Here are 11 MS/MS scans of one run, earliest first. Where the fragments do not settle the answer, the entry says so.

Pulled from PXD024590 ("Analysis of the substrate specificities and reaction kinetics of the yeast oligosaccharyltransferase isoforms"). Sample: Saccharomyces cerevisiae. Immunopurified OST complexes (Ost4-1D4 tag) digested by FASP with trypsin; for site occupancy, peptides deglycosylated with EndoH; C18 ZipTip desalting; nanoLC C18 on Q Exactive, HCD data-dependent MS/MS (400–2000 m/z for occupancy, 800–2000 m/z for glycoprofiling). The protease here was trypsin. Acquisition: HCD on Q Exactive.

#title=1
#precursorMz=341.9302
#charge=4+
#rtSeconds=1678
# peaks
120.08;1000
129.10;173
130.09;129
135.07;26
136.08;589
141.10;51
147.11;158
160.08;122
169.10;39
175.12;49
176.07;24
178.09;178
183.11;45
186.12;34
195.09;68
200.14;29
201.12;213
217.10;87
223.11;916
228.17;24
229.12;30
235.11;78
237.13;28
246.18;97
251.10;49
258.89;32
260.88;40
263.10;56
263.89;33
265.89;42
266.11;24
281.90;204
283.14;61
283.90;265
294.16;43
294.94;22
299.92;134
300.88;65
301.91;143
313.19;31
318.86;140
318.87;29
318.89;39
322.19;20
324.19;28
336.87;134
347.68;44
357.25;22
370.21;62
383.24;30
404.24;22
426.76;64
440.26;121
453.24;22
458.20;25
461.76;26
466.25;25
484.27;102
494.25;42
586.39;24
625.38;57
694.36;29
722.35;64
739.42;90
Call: SYFDLNK(cam)GHVK (75%); other (25%)
Annotated peaks:
120.08,immonium F
129.10,y1-H2O
130.09,y1-NH3
136.08,immonium Y
147.11,y1
195.09,GH internal
201.12,DL-CO internal
223.11,a2
228.17,y2-H2O
229.12,DL internal
235.11,FD-CO internal
237.13,HV internal
246.18,y2
251.10,b2
263.10,FD internal
294.16,GHV internal
313.19,y5²⁺
370.21,y6²⁺
383.24,y3
426.76,y7²⁺
440.26,y4
484.27,y8²⁺
494.25,NK(cam)GH internal
625.38,y5
739.42,y6

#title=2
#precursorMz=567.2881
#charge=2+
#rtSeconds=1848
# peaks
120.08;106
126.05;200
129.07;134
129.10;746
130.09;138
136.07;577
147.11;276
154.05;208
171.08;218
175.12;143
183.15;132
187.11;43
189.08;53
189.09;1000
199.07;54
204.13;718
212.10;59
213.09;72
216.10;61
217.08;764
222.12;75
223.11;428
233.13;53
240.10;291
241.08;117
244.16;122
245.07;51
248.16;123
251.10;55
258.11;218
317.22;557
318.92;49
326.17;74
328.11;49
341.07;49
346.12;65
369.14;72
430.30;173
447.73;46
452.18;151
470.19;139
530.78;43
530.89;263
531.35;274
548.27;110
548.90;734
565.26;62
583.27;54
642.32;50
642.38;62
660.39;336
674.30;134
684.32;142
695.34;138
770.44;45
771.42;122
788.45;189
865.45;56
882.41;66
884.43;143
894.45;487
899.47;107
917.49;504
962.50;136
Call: SEEQETILGK (99%)
Annotated peaks:
129.10,y1-H2O
130.09,y1-NH3
147.11,y1
187.11,y2-NH3
189.09,a2
199.07,b2-H2O
204.13,y2
217.08,b2
240.10,EQ-H2O internal
258.11,EQ internal
317.22,y3
328.11,b3-H2O
346.12,b3
430.30,y4
531.35,y5
642.38,y6-H2O
660.39,y6
770.44,y7-H2O
771.42,y7-NH3
788.45,y7
899.47,y8-H2O
917.49,y8

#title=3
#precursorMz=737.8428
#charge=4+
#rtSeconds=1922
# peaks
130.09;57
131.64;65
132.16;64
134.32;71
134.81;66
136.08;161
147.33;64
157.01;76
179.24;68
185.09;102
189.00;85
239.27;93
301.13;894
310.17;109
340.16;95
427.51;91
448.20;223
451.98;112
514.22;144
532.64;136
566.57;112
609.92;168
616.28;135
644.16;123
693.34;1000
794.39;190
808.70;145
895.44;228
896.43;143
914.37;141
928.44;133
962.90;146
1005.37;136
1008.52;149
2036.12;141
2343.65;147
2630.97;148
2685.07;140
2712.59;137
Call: YHFPSSSHSHSNSQNELLTTPSSSSTK picked at isotope +1 (55%); YHFPSSSHSHSN(deam)SQNELLTTPSSSSTK (15%); YHFPSSSHSHSNSQN(deam)ELLTTPSSSSTK (15%); other (15%)
The extra dalton could be deamidation or an isotope peak.
Annotated peaks (first sequence):
130.09,y1-NH3
136.08,immonium Y
185.09,PS internal
301.13,b2
448.20,b3
566.57,b15³⁺
693.34,y7
794.39,y8
895.44,y9
1008.52,y10

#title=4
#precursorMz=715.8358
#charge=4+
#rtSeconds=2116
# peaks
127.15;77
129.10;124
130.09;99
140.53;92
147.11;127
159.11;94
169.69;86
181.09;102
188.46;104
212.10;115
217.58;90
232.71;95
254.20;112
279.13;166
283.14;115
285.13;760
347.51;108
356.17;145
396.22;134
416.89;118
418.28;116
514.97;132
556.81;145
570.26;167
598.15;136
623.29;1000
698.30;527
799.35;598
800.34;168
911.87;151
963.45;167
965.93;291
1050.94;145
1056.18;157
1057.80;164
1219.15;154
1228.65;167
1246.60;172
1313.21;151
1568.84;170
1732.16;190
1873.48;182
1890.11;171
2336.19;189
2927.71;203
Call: FHAVDYDKLHQGTSSSSSLTSTSM(ox)EK picked at isotope +1 (90%)
Annotated peaks:
129.10,y1-H2O
130.09,y1-NH3
147.11,y1
285.13,b2
356.17,b3
570.26,b5
698.30,y6
799.35,y7
965.93,b18-NH3²⁺

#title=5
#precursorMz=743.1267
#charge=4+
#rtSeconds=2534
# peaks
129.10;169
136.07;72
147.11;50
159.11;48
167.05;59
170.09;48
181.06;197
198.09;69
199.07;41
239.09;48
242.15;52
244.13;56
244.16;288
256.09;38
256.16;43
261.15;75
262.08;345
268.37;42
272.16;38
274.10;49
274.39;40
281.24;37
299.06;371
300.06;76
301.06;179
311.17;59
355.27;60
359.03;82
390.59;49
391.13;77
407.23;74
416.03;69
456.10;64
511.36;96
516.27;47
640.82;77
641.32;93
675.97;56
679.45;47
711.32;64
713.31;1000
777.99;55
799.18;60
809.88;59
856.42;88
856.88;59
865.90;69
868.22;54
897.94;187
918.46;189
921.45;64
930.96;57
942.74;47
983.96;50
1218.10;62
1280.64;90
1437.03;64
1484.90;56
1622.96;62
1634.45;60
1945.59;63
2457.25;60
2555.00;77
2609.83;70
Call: KLLGVDM(ox)QSSVDTGLQPQHPHYVSTSK picked at isotope +1 (90%)
Annotated peaks:
129.10,y1-H2O
136.07,immonium Y
147.11,y1
355.27,b3
511.36,b5
640.82,y11²⁺
641.32,y11²⁺ 13C
897.94,y16²⁺
918.46,y8
1280.64,y11

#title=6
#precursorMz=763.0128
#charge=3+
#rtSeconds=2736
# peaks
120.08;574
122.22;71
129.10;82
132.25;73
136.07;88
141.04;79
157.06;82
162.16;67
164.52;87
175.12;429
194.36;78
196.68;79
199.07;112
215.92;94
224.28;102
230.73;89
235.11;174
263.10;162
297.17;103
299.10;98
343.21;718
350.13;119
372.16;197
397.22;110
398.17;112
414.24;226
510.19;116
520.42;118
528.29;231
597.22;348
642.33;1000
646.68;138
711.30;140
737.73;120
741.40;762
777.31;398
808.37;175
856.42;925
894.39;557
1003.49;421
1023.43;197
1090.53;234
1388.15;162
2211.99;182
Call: N(deam)EQHSPTVESSSFDVNNAPAR (75%); NEQ(deam)HSPTVESSSFDVNNAPAR (20%)
The fragments leave the site open.
Annotated peaks (first sequence):
120.08,immonium F
175.12,y1
235.11,SF internal
263.10,FD internal
343.21,y3
350.13,SFD internal
397.22,y4-NH3
398.17,b7²⁺
414.24,y4
510.19,b4
528.29,y5
597.22,b5
642.33,y6
741.40,y7
777.31,b7-H2O
856.42,y8
894.39,b8
1003.49,y9
1023.43,b9
1090.53,y10

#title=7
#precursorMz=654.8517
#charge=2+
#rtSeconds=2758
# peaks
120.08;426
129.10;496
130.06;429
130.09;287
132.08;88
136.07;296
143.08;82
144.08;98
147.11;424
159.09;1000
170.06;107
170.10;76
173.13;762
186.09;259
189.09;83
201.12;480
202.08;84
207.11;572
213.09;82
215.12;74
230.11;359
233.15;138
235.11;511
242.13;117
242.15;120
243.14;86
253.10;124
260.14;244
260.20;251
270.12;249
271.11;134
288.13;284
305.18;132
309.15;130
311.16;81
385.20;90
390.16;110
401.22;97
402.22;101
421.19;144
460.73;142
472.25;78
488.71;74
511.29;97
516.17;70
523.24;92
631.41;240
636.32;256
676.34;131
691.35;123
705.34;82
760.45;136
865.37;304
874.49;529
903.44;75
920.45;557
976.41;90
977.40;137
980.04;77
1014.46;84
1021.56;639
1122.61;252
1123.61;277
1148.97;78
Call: WTFNEK(cam)SVIK (70%); other (30%)
Annotated peaks:
120.08,immonium F
129.10,y1-H2O
130.09,y1-NH3
147.11,y1
159.09,immonium W
260.14,a2
260.20,y2
270.12,b2-H2O
288.13,b2
511.29,y8²⁺
631.41,y5
760.45,y6
874.49,y7
1021.56,y8
1122.61,y9
1123.61,y9 13C

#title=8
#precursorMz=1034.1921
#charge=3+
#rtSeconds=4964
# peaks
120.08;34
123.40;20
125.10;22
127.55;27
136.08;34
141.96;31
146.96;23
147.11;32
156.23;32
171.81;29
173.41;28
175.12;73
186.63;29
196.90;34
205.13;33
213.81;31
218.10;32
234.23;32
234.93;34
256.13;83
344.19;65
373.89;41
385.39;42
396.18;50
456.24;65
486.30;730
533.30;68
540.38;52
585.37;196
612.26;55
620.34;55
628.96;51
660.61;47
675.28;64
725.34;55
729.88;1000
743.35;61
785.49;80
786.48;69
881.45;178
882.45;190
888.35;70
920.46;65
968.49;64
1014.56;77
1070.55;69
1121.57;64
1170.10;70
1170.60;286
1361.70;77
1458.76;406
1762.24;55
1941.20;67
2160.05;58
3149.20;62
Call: TATISAESPPPLQYNAPPSYNDTVVPLTR picked at isotope +1 (80%); TATISAESPPPLQYN(deam)APPSYNDTVVPLTR (5%)
The extra dalton could be deamidation or an isotope peak.
Annotated peaks (first sequence):
136.08,immonium Y
175.12,y1
256.13,b3-H2O
456.24,b5-H2O
486.30,y4
533.30,PPPLQ internal
585.37,y5
729.88,y13²⁺
743.35,b8-H2O
785.49,y7
1014.56,y9
1121.57,y20²⁺
1170.10,y21²⁺
1170.60,y21²⁺ 13C
1361.70,y12
1458.76,y13

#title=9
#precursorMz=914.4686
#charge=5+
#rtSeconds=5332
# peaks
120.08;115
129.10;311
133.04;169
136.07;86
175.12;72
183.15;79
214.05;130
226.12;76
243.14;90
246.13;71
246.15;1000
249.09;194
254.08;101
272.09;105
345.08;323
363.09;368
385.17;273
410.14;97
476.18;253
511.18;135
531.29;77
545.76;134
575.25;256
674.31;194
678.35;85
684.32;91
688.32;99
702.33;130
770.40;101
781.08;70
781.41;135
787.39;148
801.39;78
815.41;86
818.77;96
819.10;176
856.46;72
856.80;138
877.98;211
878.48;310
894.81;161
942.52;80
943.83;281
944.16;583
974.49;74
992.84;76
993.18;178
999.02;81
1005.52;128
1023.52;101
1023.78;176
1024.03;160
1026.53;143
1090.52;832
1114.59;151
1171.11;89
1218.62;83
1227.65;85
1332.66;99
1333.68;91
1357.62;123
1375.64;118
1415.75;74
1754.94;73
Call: DSC(cam)IVVLKEDDTITM(ox)FDILNSQEKPIVLNKPNNSFGLDAR picked at isotope +3 (99%)
Annotated peaks:
120.08,immonium F
133.04,immonium C(cam)
175.12,y1
243.14,NK internal
246.15,y2
249.09,TM(ox) internal
345.08,b3-H2O
363.09,b3
410.14,M(ox)FD internal
476.18,b4
511.18,TM(ox)FD internal
531.29,y5
545.76,y10²⁺
575.25,b5
674.31,b6
678.35,y6
688.32,b12²⁺
781.08,y21³⁺
781.41,y21³⁺ 13C
787.39,b7
818.77,y22³⁺
819.10,y22³⁺ 13C
856.46,y23³⁺
856.80,y23³⁺ 13C
877.98,y16²⁺
878.48,y16²⁺ 13C
894.81,y24³⁺
943.83,y25³⁺
944.16,y25³⁺ 13C
992.84,y26³⁺
993.18,y26³⁺ 13C
1026.53,y27³⁺
1090.52,y10
1171.11,y21²⁺
1218.62,y11
1227.65,y22²⁺
1332.66,y12
1357.62,b12-H2O
1375.64,b12
1754.94,y16

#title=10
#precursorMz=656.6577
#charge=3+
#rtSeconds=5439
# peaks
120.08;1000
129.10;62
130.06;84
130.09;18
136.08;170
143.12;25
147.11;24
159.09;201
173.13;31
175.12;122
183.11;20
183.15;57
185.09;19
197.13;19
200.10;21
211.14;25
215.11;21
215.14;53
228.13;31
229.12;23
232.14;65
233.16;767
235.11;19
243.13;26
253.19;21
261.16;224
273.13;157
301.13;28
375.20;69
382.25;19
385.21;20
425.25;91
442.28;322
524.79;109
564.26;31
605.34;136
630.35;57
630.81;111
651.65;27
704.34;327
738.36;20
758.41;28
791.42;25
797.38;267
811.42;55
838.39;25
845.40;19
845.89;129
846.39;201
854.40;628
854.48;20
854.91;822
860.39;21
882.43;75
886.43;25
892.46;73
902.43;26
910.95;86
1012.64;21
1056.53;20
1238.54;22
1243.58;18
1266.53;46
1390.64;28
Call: FLNWFD(-h2o)DRTWYPLGR (45%); FLNWFDD(-h2o)RTWYPLGR (45%)
The fragments leave the site open.
Annotated peaks (first sequence):
120.08,immonium F
136.08,immonium Y
159.09,immonium W
175.12,y1
183.15,PL-CO internal
211.14,PL internal
215.11,y2-NH3
228.13,LN internal
232.14,y2
233.16,a2
261.16,b2
273.13,NW-CO internal
301.13,NW internal
375.20,b3
425.25,y4-NH3
442.28,y4
524.79,y8²⁺
605.34,y5
630.81,y10²⁺
704.34,y11²⁺
791.42,y6
797.38,y12²⁺
845.40,y13-H2O²⁺
845.89,y13-NH3²⁺
846.39,y13-NH3²⁺ 13C
854.40,y13²⁺
854.91,y13²⁺ 13C
860.39,b13-NH3²⁺
892.46,y7
902.43,y14-NH3²⁺
910.95,y14²⁺
1243.58,y10-NH3
1390.64,y11-NH3

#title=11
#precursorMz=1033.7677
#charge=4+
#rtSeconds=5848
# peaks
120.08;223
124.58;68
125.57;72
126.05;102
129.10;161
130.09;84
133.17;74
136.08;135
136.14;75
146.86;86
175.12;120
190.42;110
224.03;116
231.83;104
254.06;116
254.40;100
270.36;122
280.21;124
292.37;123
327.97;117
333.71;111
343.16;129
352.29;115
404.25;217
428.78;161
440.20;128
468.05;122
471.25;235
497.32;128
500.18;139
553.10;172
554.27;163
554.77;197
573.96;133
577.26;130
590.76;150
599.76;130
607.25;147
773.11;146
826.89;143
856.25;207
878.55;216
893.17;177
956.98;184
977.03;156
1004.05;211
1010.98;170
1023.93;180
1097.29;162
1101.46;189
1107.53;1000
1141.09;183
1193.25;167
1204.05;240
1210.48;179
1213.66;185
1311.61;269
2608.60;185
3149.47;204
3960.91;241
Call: KLNDPSDEDSPIINDFLTLLATC(cam)HTVIPEFQSDGSIK picked at isotope +2 (60%); other (40%)
Annotated peaks:
120.08,immonium F
129.10,y1-H2O
130.09,y1-NH3
343.16,LND internal
404.25,y4
471.25,b4
554.27,y10²⁺
554.77,y10²⁺ 13C
590.76,b11-H2O²⁺
599.76,b11²⁺
1101.46,b10
1107.53,y10
1311.61,b12